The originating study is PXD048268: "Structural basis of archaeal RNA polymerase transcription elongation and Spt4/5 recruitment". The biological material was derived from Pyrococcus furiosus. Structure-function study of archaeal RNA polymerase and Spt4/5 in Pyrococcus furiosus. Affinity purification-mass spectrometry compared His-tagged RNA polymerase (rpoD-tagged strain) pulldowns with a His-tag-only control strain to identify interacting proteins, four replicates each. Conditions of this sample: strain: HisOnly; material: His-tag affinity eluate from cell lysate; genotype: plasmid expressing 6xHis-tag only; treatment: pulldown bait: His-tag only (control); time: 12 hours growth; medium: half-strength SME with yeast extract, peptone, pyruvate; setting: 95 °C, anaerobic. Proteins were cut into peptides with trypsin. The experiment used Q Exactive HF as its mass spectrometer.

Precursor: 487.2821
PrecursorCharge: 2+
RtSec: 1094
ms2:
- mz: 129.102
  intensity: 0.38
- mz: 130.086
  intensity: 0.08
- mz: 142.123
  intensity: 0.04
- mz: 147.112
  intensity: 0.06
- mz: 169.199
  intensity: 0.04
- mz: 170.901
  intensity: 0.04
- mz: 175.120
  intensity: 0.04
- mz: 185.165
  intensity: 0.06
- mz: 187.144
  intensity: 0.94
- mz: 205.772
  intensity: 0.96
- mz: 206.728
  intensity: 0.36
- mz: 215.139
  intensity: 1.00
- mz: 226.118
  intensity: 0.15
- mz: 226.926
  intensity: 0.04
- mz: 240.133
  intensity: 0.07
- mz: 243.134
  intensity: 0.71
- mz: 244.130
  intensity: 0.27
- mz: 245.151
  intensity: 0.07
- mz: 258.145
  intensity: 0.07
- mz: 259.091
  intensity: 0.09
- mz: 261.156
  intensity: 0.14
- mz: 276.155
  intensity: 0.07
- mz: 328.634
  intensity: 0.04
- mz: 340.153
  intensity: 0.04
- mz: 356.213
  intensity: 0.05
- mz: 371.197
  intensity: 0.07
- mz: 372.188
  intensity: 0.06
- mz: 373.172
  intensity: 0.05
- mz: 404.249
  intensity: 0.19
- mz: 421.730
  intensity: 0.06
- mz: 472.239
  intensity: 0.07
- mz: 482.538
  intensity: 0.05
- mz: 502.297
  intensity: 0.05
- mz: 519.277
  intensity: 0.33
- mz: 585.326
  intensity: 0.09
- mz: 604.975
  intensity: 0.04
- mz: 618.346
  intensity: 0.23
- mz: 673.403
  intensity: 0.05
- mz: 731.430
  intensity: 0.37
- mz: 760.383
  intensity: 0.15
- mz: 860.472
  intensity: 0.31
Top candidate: IELVDKEK (almost certain, 99%)
Mods: none | Formula: C43H76N10O15 | Monoisotopic mass: 972.5492 Da | Explained intensity: 54% | Protein: Translation initiation factor 2 subunit gamma (eif2g, Q8U082) | Protein positions: 148-155 | Precursor neutral mass: 972.550 Da
Identified fragments:
m/z 129.102: y1-H2O
m/z 130.086: y1-NH3
m/z 147.112: y1
m/z 215.139: a2
m/z 243.134: b2
m/z 244.130: int. DK
m/z 258.145: y2-H2O
m/z 276.155: y2
m/z 356.213: b3
m/z 373.172: int. DKE
m/z 404.249: y3
m/z 421.730: y7-H2O++
m/z 472.239: int. VDKE
m/z 519.277: y4
m/z 618.346: y5
m/z 731.430: y6
m/z 860.472: y7